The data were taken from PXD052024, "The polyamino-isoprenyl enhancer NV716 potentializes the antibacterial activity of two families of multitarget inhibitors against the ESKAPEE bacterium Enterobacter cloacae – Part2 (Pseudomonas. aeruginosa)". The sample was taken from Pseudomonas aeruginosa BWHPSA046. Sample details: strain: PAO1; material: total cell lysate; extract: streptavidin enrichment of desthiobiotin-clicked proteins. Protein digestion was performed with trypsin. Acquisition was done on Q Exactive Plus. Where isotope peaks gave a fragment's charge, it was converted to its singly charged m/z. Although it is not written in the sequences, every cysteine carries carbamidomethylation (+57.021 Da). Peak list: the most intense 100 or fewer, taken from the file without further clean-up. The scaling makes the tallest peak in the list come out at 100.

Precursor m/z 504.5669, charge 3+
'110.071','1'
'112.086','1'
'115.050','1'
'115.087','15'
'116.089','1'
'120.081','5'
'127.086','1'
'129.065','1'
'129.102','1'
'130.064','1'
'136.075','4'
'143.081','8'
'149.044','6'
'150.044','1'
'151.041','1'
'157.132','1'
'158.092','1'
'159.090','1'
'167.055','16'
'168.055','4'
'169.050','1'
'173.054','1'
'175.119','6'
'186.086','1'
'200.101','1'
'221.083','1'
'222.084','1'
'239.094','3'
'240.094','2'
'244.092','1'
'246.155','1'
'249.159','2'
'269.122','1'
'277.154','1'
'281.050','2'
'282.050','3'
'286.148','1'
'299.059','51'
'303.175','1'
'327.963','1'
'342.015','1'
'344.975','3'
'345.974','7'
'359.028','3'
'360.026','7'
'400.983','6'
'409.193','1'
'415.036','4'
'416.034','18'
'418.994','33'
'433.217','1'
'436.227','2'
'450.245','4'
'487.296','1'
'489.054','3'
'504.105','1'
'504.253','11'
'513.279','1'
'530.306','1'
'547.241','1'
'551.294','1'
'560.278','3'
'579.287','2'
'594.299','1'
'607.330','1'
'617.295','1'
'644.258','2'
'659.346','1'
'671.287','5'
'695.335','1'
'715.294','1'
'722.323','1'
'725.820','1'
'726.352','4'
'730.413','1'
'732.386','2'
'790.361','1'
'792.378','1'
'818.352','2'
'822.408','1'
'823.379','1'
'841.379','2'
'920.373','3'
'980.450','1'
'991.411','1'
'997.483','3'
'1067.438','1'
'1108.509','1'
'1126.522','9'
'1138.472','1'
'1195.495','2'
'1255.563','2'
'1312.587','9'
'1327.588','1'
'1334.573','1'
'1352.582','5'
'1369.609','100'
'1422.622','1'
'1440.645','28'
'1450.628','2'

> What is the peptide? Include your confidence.
AAGGEERDFEFQR [99%]

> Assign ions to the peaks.
Imm-R-NH3 = 112.086, GG internal = 115.050, a2 = 115.087, a2 isotope = 116.089, Imm-F = 120.081, AG internal = 129.065, b2 = 143.081, y1-NH3 = 158.092, y1 = 175.119, AGG internal = 186.086, b3 = 200.101, GGE internal = 244.092, y2-NH3 = 286.148, y2 = 303.175, y3-NH3 = 433.217, y3 = 450.245, y4 = 579.287, y5 = 726.352, y6 = 841.379, y7-NH3 = 980.450, y7 = 997.483, y8-H2O = 1108.509, y8 = 1126.522, y9 = 1255.563, y10 = 1312.587, y11-NH3 = 1352.582, y11 = 1369.609, y12 = 1440.645

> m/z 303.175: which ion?
m/z: 303.175 | Ion: y2 | Description: the last 2 residues (QR), charge 1+